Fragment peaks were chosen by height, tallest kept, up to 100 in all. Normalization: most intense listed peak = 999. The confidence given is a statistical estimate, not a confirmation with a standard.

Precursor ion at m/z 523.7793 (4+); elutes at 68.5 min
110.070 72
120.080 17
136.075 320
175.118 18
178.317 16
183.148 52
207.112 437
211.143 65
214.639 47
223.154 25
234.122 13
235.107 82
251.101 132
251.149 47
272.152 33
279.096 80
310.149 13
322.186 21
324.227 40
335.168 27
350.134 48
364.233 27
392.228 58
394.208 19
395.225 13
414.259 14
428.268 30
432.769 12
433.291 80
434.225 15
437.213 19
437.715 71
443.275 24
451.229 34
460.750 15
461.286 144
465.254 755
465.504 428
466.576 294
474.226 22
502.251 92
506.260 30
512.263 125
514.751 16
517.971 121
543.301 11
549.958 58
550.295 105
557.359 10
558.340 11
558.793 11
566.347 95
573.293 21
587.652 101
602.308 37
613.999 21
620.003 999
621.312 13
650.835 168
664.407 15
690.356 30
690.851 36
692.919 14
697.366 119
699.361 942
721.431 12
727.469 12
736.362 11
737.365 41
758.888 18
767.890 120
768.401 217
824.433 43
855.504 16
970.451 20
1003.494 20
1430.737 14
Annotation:
- 620.003: y16 3+
- 699.361: y12 2+
- 465.254: y16 4+
- 207.112: a2
- 465.504: y16 4+ iso1
- 136.075: immonium Y
- 466.576: y12 3+
- 650.835: y11 2+
- 461.286: int(PLLH)
- 512.263: y13 3+
- 767.890: y13 2+
- 550.295: y14 3+ iso1
- 587.652: y15 3+
- 502.251: y8 2+
- 235.107: b2
- 110.070: immonium H
- 211.143: int(PL)
- 549.958: y14 3+
- 183.148: int(PL-CO)
- 251.149: int(LH)
- 214.639: y3 2+
- 824.433: y14 2+
- 324.227: int(PLL)
- 602.308: y10 2+
- 690.851: y12-NH3 2+
- 272.152: y4 2+
- 690.356: y12-H2O 2+
- 428.268: y3
- 335.168: y8 3+
- 364.233: int(LLH)
- 223.154: int(LH-CO)
- 1003.494: y8
- 758.888: y13-H2O 2+
- 175.118: y1
- 120.080: immonium F
- 434.225: y11 3+
- 395.225: int(PPSL)
- 543.301: y4
- 558.340: int(PLLHP)
- 558.793: y9 2+
Peptide candidates: {"AYPLLHPPSLPSFEDRPR": "99%"}
Modified residues: none; Calculated monoisotopic mass: 2091.0902 Da; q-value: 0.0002; From protein: FGENESH: predicted gene_5.233 protein (FGENESH: predicted gene_5.233, A0A0K3CE26); Residues the ladder does not order: A1-Y2, P11-E14, R16-P17

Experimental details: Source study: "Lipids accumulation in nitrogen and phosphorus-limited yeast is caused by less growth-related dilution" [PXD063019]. Organisms in this study: Yarrowia lipolytica and Rhodotorula toruloides. Experimental condition: strain: IFO0880; material: cells; method: label-free data-dependent acquisition, Orbitrap Fusion Lumos. Digestion: trypsin. Fragmentation was done with HCD.